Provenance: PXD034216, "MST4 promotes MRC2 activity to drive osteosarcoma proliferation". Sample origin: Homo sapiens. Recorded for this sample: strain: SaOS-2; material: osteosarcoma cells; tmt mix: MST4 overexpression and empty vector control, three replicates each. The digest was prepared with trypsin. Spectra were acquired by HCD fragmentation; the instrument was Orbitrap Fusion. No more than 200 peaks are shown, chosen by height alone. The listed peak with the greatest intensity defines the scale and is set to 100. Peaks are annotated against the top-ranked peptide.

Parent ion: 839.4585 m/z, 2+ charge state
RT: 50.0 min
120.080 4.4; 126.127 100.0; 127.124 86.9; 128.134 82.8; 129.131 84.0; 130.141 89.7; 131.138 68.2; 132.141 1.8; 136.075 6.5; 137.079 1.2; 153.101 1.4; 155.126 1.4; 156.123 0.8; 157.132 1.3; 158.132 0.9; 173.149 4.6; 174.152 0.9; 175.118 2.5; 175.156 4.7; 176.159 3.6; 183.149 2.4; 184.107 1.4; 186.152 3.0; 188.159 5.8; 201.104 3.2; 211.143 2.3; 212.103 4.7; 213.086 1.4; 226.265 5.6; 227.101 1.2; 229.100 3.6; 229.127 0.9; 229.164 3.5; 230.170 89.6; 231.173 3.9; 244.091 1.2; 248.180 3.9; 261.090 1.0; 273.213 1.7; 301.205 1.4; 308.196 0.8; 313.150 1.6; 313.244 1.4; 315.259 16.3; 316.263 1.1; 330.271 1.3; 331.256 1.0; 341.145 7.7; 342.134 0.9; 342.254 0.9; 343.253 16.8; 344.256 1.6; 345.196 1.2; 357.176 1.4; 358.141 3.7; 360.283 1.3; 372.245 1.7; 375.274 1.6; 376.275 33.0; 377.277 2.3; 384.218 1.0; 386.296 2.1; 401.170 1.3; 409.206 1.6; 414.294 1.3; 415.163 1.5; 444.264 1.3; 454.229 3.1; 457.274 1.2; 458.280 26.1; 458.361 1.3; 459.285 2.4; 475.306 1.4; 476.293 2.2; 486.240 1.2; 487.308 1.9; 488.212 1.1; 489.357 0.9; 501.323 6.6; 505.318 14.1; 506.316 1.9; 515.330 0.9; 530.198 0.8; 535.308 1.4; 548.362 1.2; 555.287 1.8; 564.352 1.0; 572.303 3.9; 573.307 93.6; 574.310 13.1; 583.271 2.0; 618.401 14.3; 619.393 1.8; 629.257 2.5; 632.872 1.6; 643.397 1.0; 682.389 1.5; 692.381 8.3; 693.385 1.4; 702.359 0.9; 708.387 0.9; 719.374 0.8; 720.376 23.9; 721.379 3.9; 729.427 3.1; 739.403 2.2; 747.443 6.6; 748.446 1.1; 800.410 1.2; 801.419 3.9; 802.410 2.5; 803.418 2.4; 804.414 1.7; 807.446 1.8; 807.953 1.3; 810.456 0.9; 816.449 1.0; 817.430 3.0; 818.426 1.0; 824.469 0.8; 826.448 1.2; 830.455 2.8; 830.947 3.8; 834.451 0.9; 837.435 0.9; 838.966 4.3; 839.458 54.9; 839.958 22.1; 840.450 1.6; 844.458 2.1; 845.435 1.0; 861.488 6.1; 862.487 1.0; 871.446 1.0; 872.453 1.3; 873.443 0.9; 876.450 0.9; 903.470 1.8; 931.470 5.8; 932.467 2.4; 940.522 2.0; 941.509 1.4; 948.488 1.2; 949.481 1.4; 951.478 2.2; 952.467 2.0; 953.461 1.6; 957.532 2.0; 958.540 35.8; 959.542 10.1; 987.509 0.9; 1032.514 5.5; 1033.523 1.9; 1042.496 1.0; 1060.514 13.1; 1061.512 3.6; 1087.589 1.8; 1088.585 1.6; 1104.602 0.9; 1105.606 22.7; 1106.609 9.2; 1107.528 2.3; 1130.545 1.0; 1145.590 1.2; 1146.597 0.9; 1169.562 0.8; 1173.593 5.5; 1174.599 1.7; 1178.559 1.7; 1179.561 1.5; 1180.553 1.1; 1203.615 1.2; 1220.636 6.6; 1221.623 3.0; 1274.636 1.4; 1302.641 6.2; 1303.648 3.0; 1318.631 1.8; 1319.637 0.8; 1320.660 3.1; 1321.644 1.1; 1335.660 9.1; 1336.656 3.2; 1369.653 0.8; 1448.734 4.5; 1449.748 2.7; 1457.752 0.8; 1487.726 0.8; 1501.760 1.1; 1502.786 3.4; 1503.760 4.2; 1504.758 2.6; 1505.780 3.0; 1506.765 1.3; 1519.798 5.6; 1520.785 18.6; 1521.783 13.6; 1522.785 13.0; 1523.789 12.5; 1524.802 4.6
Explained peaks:
- 376.275: y1 +K(+229.16)
- 505.318: y2 +E
- 618.401: y3 +L
- 747.443: y4 +E
- 861.488: y5 +N
- 958.540: y6 +P
- 1105.606: y7 +F
- 1220.636: y8 +D
- 1335.660: y9 +D
- 343.253: b1 +(+229.16)-I
- 458.280: b2 +D
- 573.307: b3 +D
- 720.376: b4 +F
- 817.430: b5 +P
- 931.470: b6 +N
- 1060.514: b7 +E
- 1173.593: b8 +L
- 1302.641: b9 +E
- 487.308: y2-H2O
- 729.427: y4-H2O
- 844.458: y5-NH3
- 940.522: y6-H2O
- 941.509: y6-NH3
- 1087.589: y7-H2O
- 1203.615: y8-NH3
- 1318.631: y9-NH3
- 702.359: b4-H2O
- 1042.496: b7-H2O
- 315.259: a1
- 692.381: a4
- 903.470: a6
- 1032.514: a7
- 1274.636: a9
- 830.455: precursor-H2O++
- 830.947: precursor-NH3++
- 839.458: precursor++
- 184.107: int(PN-CO)
- 212.103: int(PN)
- 244.091: int(NE)
- 341.145: int(PNE)
- 357.176: int(NEL)
- 454.229: int(PNEL)
- 488.212: int(FPNE)
- 583.271: int(PNELE)
- 120.080: F immonium
- 230.170: intact tag
- 126.127: reporter ion
- 127.124: reporter ion
- 128.134: reporter ion
- 129.131: reporter ion
- 130.141: reporter ion
- 131.138: reporter ion
- 132.141: reporter ion 13C
- 231.173: intact tag 13C
- 316.263: a1 13C
- 344.256: b1 13C
- 377.277: y1 13C
- 459.285: b2 13C
- 506.316: y2 13C
- 574.310: b3 13C
- 693.385: a4 13C
- 721.379: b4 13C
- 748.446: y4 13C
- 818.426: b5 13C
- 839.958: precursor++ 13C
- 862.487: y5 13C
- 932.467: b6 13C
- 959.542: y6 13C
- 1033.523: a7 13C
- 1061.512: b7 13C
- 1088.585: y7-H2O 13C
- 1106.609: y7 13C
- 1174.599: b8 13C
- 1303.648: b9 13C
- 1319.637: y9-NH3 13C
- 1336.656: y9 13C
Proposed sequence: (+229.16)-IDDFPNELEK(+229.16) (99%)
Modified residues: a TMT 6/10/11-plex tag on the N-terminus and a TMT 6/10/11-plex tag on K10; Mass error: -0.1 ppm; Explained intensity: 80%; Bond coverage: 9 of 9; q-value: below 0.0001; From protein: Lymphoid-specific helicase (HELLS, Q9NRZ9); Residues: 521-530; Organism: Homo sapiens; Stretches of unproven order: none